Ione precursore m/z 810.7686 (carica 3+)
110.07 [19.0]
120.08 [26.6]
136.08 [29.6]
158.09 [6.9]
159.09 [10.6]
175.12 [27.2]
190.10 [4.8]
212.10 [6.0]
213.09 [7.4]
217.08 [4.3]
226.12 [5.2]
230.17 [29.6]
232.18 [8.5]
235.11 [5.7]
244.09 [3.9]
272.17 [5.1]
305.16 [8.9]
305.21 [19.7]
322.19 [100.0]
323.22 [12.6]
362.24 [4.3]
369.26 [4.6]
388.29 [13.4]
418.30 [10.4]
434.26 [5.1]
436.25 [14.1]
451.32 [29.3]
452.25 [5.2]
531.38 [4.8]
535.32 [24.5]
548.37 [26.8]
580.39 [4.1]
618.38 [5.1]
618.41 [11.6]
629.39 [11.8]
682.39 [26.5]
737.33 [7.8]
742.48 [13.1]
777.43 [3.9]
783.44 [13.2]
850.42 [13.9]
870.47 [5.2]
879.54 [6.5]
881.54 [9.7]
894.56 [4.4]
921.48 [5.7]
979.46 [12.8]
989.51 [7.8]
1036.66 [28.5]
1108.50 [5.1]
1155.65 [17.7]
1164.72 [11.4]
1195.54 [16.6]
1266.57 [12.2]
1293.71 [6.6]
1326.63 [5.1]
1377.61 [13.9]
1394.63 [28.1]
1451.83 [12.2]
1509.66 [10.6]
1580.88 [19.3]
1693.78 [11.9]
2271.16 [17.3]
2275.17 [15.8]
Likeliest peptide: (tmtpro)-K(tmtpro)ALDQASEEIWNDFR
Estimated confidence: 0.99
Theoretical neutral mass: 2429.2836 Da | Precursor mass error: +0.1 ppm | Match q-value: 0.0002 | From protein: Methionine aminopeptidase 2 (Metap2, O08663) | Protein positions: 156-170 | Species: Mus musculus | Observed mass: 2429.284 Da | Residues whose order the peaks leave open: A2-L3, W11-D13
Fragment matches: 120.08 = F immonium | 158.09 = y1-NH3 | 159.09 = W immonium | 175.12 = y1 | 217.08 = int(SE) | 244.09 = int(DQ) | 305.16 = y2-NH3 | 305.21 = whole tag | 322.19 = y2 | 369.26 = b1²⁺ | 618.38 = b6²⁺ | 737.33 = y5 | 850.42 = y6 | 979.46 = y7 | 1036.66 = b4 | 1108.50 = y8 | 1164.72 = b5 | 1195.54 = y9 | 1266.57 = y10 | 1377.61 = y11-NH3 | 1394.63 = y11 | 1451.83 = b8 | 1509.66 = y12 | 1580.88 = b9 | 1693.78 = y14

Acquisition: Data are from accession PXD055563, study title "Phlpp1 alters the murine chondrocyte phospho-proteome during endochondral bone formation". The sample material stems from Mus musculus. Recorded for this sample: material: chondrocytes; extract: total protein (unenriched); fraction: 03. Proteolysis was carried out with trypsin. Measurements were performed with Orbitrap Fusion Lumos as the instrument.